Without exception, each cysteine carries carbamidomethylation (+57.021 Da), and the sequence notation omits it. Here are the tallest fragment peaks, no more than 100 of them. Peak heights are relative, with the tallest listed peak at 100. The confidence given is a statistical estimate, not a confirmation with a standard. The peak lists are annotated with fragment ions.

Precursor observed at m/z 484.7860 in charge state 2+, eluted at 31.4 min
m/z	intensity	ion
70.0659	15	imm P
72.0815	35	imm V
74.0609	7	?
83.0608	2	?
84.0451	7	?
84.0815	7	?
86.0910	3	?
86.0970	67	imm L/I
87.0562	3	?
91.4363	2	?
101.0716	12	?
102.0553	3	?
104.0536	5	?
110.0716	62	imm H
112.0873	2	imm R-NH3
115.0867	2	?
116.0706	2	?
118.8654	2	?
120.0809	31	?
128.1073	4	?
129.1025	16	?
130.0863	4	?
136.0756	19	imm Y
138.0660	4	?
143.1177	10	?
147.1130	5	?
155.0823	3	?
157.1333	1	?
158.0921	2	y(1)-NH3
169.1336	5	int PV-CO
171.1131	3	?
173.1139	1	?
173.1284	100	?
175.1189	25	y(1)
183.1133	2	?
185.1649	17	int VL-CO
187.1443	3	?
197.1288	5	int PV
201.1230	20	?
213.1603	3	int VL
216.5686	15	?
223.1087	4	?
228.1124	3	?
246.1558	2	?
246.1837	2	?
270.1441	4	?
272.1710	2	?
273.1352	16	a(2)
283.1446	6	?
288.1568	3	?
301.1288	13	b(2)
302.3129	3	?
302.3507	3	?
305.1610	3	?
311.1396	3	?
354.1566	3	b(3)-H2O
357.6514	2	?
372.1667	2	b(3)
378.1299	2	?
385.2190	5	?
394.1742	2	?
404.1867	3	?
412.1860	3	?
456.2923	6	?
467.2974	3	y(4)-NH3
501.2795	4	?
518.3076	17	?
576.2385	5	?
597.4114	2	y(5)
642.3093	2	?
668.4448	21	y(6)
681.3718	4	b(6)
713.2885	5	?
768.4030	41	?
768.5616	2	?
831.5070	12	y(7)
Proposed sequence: HYALPVLR (confidence 99%)
Molecular formula: C46H73N13O10
Precursor error: -3.0 ppm
Share of listed intensity explained: 44%
Backbone bonds with an ion: 5 of 7
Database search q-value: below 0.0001
Measured neutral mass: 967.557 Da

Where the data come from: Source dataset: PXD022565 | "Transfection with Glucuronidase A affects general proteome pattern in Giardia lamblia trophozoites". Biological source: Giardia duodenalis assemblage B. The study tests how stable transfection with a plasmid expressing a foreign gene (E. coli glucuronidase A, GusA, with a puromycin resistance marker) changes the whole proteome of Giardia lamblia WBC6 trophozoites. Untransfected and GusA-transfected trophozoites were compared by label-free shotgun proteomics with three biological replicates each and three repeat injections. The sample: strain: WBC6; material: trophozoites; genotype: wild type (untransfected); medium: modified TYI-S-33. Cleavage enzyme: trypsin. The measurements used Q Exactive HF as the mass spectrometer and HCD for fragmentation.